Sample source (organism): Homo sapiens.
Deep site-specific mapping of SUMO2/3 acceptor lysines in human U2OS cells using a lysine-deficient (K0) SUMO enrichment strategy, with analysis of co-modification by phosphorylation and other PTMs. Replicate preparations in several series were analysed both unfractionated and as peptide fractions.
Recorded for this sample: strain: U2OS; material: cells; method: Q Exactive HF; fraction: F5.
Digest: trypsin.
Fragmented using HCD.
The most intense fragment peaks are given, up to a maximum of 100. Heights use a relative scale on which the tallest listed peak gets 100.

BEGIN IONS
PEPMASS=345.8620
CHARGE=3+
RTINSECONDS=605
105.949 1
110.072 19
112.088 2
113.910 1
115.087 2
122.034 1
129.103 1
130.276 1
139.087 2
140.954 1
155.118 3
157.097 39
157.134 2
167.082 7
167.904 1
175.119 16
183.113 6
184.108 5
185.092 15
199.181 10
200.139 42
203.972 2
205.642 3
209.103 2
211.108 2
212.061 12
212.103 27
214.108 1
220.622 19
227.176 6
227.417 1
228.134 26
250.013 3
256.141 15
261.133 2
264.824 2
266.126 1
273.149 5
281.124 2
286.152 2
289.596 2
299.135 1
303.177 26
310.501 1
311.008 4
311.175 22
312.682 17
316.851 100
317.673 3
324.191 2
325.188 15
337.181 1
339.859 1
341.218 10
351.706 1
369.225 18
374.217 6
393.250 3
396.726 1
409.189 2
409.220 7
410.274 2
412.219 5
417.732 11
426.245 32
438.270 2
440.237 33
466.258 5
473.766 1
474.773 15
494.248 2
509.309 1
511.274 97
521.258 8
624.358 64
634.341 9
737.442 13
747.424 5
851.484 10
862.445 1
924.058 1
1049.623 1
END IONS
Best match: SPNLIAHQR
Confidence: 0.99
Alternatives: none found
Elemental formula: C44H74N16O13; Calculated monoisotopic mass: 1034.5621 Da; Matched intensity: 84%; Source protein: Zinc finger and SCAN domain-containing protein 2 (ZSCAN2, Q7Z7L9); Species: Homo sapiens; Order taken from the database: none
Interpreted peaks: imm. H (110.072), imm. R-NH3 (112.088), a2 (157.097), b2-H2O (167.082), y1 (175.119), int PN-CO (184.108), b2 (185.092), int LI-CO (199.181), int NL-CO (200.139), int AH (209.103), int PN (212.103), y3++ (220.622), int LI (227.176), int NL (228.134), y4++ (256.141), int HQ (266.126), b3-H2O (281.124), y2-NH3 (286.152), b3 (299.135), y2 (303.177), y5++ (312.682), y8+++ (316.851), int PNL (325.188), prec-H2O+++ (339.859), int NLI (341.218), y6++ (369.225), b4 (412.219), y7-NH3++ (417.732), y7++ (426.245), int PNLI (438.270), y3 (440.237), y8-NH3++ (466.258), y8++ (474.773), y4-NH3 (494.248), int PNLIA (509.309), y4 (511.274), y5 (624.358), y6 (737.442), y7 (851.484)